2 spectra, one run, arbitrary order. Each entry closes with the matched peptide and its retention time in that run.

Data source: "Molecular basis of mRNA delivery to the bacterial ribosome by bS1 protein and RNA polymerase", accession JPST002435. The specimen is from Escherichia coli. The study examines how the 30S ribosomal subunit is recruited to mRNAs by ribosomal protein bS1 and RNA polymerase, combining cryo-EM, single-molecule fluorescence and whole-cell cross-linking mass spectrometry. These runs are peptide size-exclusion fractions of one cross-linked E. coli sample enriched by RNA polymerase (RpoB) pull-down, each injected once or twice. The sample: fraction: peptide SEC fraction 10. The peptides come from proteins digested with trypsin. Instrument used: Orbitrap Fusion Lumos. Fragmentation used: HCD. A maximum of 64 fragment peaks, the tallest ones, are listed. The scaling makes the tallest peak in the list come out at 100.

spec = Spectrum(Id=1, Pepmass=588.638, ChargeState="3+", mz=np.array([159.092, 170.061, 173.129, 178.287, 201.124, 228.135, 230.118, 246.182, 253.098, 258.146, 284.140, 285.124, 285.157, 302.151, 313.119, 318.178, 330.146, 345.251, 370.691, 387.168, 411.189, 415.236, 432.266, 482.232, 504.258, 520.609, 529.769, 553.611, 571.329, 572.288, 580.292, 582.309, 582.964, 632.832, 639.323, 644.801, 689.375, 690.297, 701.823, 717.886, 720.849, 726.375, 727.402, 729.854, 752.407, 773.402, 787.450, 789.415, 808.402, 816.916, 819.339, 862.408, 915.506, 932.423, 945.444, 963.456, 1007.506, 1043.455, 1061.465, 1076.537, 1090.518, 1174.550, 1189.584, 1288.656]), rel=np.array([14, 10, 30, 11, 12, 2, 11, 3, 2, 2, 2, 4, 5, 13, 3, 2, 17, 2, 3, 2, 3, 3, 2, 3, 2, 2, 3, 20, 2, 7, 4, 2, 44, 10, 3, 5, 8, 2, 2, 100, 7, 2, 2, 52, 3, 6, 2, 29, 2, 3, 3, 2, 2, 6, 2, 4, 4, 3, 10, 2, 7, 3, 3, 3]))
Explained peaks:
246.182 → y2 +VK
345.251 → y3 +V
173.129 → y3++
1007.506 → y9
504.258 → y9++
582.309 → y10++ +R
632.832 → y11++ +T
689.375 → y12++ +I
717.886 → y13++ +G
789.415 → y14++ +E[Methyl]
330.146 → b2 +WE[Methyl]
387.168 → b3 +G
370.691 → b6-NH3++
701.823 → b12-NH3++
302.151 → a2
582.964 → prec-NH3+++
159.092 → imm. W
Assignment: WE[Methyl]GITRPYSAEDVVK
Match confidence: 0.90
Retention time: 57.9 min

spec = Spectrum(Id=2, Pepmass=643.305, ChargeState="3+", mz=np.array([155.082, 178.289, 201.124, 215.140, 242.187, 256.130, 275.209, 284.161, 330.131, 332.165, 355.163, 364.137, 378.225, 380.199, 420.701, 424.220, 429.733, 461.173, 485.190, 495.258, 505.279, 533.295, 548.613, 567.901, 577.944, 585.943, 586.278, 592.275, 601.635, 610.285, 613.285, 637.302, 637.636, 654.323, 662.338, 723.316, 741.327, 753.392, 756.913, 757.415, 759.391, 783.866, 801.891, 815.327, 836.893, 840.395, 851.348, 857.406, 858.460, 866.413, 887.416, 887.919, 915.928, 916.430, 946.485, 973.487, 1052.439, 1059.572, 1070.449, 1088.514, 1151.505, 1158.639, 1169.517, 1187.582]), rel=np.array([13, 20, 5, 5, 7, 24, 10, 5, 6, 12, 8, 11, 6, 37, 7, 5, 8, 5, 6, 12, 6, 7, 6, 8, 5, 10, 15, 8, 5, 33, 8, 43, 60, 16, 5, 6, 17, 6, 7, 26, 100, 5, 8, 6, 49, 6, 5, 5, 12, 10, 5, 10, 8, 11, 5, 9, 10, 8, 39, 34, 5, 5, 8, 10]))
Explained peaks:
275.209 → y2 +KK
533.295 → y4 +EE
662.338 → y5 +E
759.391 → y6 +P
380.199 → y6++
858.460 → y7 +V
429.733 → y7++
973.487 → y8 +D
1088.514 → y9 +D
1187.582 → y10 +V
836.893 → y15++
887.416 → y16++ +T
915.928 → y17++ +G
155.082 → b2 +PG
256.130 → b3 +T
424.220 → b5 +PA
495.258 → b6 +A
610.285 → b7 +D
741.327 → b8 +M
840.395 → b9 +V
1070.449 → b11 +DD
1169.517 → b12 +V
592.275 → b7-H2O
723.316 → b8-H2O
1052.439 → b11-H2O
1151.505 → b12-H2O
637.302 → prec-H2O+++
330.131 → int(VDD)
355.163 → int(PAAD)
461.173 → int(DMVD)
485.190 → int(PEEE)
613.285 → int(PEEEK)
637.636 → prec-H2O+++ isotope
887.919 → y16++ isotope
916.430 → y17++ isotope
Assignment: PGTPAADMVDDVPEEEKK
Match confidence: 0.99
Retention time: 46.2 min